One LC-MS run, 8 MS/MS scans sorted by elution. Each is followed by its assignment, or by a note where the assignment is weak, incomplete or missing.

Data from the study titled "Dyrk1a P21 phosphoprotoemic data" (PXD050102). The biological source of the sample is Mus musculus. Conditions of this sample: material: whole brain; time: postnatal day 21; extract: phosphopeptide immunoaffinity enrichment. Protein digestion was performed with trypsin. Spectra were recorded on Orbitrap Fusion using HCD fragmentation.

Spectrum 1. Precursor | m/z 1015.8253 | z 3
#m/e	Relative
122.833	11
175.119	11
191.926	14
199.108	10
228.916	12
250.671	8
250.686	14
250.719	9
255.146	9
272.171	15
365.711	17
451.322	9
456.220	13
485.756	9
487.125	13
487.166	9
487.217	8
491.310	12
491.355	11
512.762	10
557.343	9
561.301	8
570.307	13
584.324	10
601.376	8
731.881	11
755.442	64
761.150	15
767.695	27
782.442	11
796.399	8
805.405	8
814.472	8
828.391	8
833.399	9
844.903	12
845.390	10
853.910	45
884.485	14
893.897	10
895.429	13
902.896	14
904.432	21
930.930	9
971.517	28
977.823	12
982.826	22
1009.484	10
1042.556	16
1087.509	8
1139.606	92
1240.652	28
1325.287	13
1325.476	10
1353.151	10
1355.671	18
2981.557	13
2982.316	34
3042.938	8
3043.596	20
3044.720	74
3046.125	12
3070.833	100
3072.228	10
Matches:
1) (+304.21)-RAS(+79.97)ETLSGTGSEEDTPASEPTTALPR via the M+1 peak [0.95]
Peak identities:
175.119  y1
272.171  y2
557.343  y5
755.442  y7
884.485  y8
971.517  y9
1042.556  y10
1139.606  y11
570.307  y11++
1240.652  y12
1355.671  y13
828.391  b4
845.390  b13++
902.896  b14++
255.146  y2-NH3
561.301  y11-H2O++
601.376  b3-H3PO4
365.711  b4-H3PO4++
456.220  b5-H2O++
512.762  b6-H2O++
731.881  b12-H3PO4++
796.399  b13-H3PO4++
853.910  b14-H3PO4++
893.897  b14-H2O++
904.432  b15-H3PO4++
982.826  precursor-H3PO4+++
1009.484  precursor-H2O+++
199.108  int(TP)

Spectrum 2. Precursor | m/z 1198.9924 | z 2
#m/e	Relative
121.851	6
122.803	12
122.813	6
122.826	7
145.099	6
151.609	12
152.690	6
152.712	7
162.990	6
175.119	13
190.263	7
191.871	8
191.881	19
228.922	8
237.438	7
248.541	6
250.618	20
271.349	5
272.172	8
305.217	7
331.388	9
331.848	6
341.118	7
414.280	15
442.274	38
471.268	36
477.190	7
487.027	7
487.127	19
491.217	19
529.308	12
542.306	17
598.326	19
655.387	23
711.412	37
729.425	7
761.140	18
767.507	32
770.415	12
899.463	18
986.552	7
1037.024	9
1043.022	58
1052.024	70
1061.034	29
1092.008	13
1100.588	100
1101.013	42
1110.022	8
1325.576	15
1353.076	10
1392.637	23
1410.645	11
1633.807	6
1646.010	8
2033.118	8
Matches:
1) (+304.21)-HSS(+79.97)LPT(+79.97)ES(+79.97)DEDIAPAQR [0.85]
Peak identities:
175.119  y1
471.268  y4
542.306  y5
655.387  y6
770.415  y7
899.463  y8
442.274  b1
529.308  b2
598.326  b3-H3PO4
711.412  b4-H3PO4
414.280  a1
305.217  whole tag

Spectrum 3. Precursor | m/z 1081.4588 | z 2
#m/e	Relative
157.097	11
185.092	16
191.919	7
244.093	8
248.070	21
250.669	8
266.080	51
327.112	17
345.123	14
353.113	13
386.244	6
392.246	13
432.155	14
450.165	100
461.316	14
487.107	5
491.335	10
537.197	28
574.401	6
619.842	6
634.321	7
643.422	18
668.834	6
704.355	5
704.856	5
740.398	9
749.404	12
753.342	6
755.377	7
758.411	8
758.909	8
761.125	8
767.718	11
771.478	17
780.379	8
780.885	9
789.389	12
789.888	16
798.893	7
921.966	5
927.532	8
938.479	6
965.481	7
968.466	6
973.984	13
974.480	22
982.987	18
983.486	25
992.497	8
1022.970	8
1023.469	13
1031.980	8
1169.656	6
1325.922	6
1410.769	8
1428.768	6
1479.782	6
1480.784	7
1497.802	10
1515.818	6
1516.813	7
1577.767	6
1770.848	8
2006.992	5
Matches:
1) (+304.21)-RLS(+79.97)QS(+79.97)SLESATSPSC(+57.02)S via the M+1 peak [0.50]
2) (+304.21)-RLS(+79.97)QSS(+79.97)LESATSPSC(+57.02)S via the M+1 peak [0.30]
3) (+304.21)-RLS(+79.97)QSSLES(+79.97)ATSPSC(+57.02)S via the M+1 peak [0.05]
Localization is not certain.
Peak identities (top candidate):
266.080  y2
353.113  y3
450.165  y4
537.197  y5
461.316  b1
574.401  b2
248.070  y2-H2O
432.155  y4-H2O
643.422  b3-H3PO4
771.478  b4-H3PO4
938.479  b5-H3PO4
634.321  b8-H3PO4++
753.342  b10-H2O++
1031.980  precursor-H3PO4++
327.112  int(PSC(+57.02)-H2O)
345.123  int(PSC(+57.02))

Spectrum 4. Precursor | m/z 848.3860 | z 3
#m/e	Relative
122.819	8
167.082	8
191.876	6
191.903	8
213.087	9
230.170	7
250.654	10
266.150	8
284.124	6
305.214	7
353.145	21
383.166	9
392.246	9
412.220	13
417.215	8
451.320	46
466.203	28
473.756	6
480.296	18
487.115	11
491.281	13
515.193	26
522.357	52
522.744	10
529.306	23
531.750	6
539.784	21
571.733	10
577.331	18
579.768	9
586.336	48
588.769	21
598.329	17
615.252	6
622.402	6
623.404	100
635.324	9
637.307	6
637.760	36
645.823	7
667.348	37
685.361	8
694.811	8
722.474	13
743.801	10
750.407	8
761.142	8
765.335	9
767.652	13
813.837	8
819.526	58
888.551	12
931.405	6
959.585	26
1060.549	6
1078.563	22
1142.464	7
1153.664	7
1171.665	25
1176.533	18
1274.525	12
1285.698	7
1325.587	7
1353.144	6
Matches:
1) (+304.21)-SHS(+79.97)S(+79.97)PSLNPDAS(+79.97)PVTAK(+304.21) [0.85]
2) (+304.21)-SHSS(+79.97)PS(+79.97)LNPDAS(+79.97)PVTAK(+304.21) [0.05]
3) (+304.21)-SHS(+79.97)SPS(+79.97)LNPDAS(+79.97)PVTAK(+304.21) [0.05]
Localization is not certain.
Peak identities (top candidate):
451.320  y1
522.357  y2
623.404  y3
722.474  y4
819.526  y5
635.324  y9++
392.246  b1
529.306  b2
1274.525  b8
637.760  b8++
743.801  b10++
888.551  y6-H3PO4
959.585  y7-H3PO4
480.296  y7-H3PO4++
1171.665  y9-H3PO4
586.336  y9-H3PO4++
1285.698  y10-H3PO4
598.329  b3-H3PO4
383.166  b4-H3PO4++
515.193  b6-H2O++
1142.464  b7-H2O
531.750  b7-H3PO4++
571.733  b7-H2O++
1176.533  b8-H3PO4
588.769  b8-H3PO4++
694.811  b10-H3PO4++
813.837  b12-H3PO4++
213.087  int(PD)
284.124  int(PDA)
412.220  int(PSLN)
305.214  whole tag

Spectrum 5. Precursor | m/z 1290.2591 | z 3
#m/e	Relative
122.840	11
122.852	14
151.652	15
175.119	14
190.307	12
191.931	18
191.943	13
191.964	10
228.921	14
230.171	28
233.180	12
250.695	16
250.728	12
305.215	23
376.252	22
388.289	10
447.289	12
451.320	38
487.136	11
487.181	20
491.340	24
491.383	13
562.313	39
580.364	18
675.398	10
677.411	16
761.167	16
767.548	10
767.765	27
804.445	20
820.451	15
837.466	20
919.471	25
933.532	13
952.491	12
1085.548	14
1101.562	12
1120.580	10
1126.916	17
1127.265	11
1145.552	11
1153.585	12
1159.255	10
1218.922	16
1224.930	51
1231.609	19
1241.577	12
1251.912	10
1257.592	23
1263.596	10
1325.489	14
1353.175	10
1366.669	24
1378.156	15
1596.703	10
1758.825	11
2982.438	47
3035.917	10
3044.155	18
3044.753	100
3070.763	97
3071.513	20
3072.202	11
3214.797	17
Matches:
1) (+304.21)-AADLEDT(+79.97)T(+79.97)EEETAK(+304.21)DN(+0.98)GEVEDQEEK(+304.21) [0.60]
2) (+304.21)-AADLEDT(+79.97)T(+79.97)EEETAK(+304.21)DNGEVEDQEEK(+304.21) via the M+1 peak [0.15]
3) (+304.21)-AADLEDT(+79.97)TEEET(+79.97)AK(+304.21)DNGEVEDQEEK(+304.21) via the M+1 peak [0.10]
4) (+304.21)-AADLEDTT(+79.97)EEET(+79.97)AK(+304.21)DNGEVEDQEEK(+304.21) via the M+1 peak [0.05]
Peak identities (top candidate):
451.320  y1
580.364  y2
837.466  y4
952.491  y5
1366.669  y9
376.252  b1
447.289  b2
562.313  b3
675.398  b4
804.445  b5
919.471  b6
1257.592  precursor-H3PO4+++
305.215  whole tag

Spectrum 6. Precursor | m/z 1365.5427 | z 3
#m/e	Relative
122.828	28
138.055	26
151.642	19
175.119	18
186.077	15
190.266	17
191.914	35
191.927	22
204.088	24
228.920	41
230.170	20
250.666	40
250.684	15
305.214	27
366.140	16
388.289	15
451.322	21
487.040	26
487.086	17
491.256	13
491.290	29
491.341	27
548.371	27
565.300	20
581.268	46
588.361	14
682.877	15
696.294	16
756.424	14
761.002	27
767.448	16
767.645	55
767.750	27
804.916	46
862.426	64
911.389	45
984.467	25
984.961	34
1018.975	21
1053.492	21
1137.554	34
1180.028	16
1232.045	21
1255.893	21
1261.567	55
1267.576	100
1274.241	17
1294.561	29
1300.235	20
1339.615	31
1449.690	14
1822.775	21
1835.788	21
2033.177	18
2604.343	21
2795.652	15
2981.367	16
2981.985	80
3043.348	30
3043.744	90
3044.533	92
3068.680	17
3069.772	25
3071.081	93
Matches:
1) (+304.21)-METHK(+304.21)EEDDEDS(+79.97)S(+79.97)TAS(+79.97)DSDLLSQDNYER [0.40]
2) (+304.21)-METHK(+304.21)EEDDEDS(+79.97)ST(+79.97)AS(+79.97)DSDLLSQDNYER [0.20]
3) (+304.21)-METHK(+304.21)EEDDEDS(+79.97)S(+79.97)T(+79.97)ASDSDLLSQDNYER [0.15]
Localization is not certain.
Peak identities (top candidate):
175.119  y1
581.268  y4
696.294  y5
911.389  y7
1137.554  y9
1339.615  y11
565.300  b2
682.877  b6++
804.916  b8++
862.426  b9++
984.467  b11++
1018.975  b12-H3PO4++
305.214  whole tag
984.961  b11++ isotope

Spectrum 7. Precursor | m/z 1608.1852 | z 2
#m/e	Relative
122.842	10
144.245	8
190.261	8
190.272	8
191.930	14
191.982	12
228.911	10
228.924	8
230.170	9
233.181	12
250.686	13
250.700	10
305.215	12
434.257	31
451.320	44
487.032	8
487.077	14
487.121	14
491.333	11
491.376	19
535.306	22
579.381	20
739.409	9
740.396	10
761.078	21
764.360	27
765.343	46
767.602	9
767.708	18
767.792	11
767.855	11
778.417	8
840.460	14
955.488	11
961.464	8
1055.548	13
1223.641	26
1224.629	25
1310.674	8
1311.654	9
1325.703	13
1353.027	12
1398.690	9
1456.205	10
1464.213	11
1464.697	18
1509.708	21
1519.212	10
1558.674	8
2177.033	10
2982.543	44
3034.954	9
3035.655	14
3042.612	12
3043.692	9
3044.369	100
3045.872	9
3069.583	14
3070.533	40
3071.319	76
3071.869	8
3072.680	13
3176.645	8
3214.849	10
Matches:
1) (+304.21)-ETC(+57.02)S(+79.97)PVS(+79.97)EGEEFSSPATN(+0.98)TC(+57.02)GAK(+304.21) via the M+1 peak [0.60]
2) (+304.21)-ETC(+57.02)S(+79.97)PVSEGEEFS(+79.97)SPATNTC(+57.02)GAK(+304.21) via the M+2 peak [0.10]
3) (+304.21)-ETC(+57.02)S(+79.97)PVS(+79.97)EGEEFSSPATNTC(+57.02)GAK(+304.21) via the M+2 peak [0.10]
4) (+304.21)-ETC(+57.02)SPVS(+79.97)EGEEFS(+79.97)SPATNTC(+57.02)GAK(+304.21) via the M+2 peak [0.05]
Peak identities (top candidate):
451.320  y1
579.381  y3
739.409  y4
840.460  y5
955.488  y6
1224.629  y9
1311.654  y10
1398.690  y11
434.257  b1
535.306  b2
764.360  b4-H3PO4
305.215  whole tag

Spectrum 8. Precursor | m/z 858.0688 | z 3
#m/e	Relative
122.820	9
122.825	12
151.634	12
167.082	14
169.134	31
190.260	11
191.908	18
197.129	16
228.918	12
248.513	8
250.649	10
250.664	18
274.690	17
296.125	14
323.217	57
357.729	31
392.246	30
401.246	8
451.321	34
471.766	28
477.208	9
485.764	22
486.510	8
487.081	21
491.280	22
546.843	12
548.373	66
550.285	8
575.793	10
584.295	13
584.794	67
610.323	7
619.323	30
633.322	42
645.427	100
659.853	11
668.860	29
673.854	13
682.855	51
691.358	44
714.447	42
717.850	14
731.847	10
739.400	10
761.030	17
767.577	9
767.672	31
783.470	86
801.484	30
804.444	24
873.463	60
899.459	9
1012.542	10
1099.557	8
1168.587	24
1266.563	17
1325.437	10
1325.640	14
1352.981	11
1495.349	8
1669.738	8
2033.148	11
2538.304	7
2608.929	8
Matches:
1) (+304.21)-SPSDLS(+79.97)PES(+79.97)PVLSS(+79.97)PPK(+304.21) [0.99]
Peak identities:
451.321  y1
548.373  y2
274.690  y2++
645.427  y3
323.217  y3++
899.459  y5
1012.542  y6
392.246  b1
691.358  b4
804.444  b5
714.447  y4-H3PO4
357.729  y4-H3PO4++
801.484  y5-H3PO4
401.246  y5-H3PO4++
873.463  b6-H3PO4
1099.557  b8-H3PO4
1266.563  b9-H3PO4
169.134  int(PV-CO)
197.129  int(PV)
477.208  int(S(+79.97)PVL)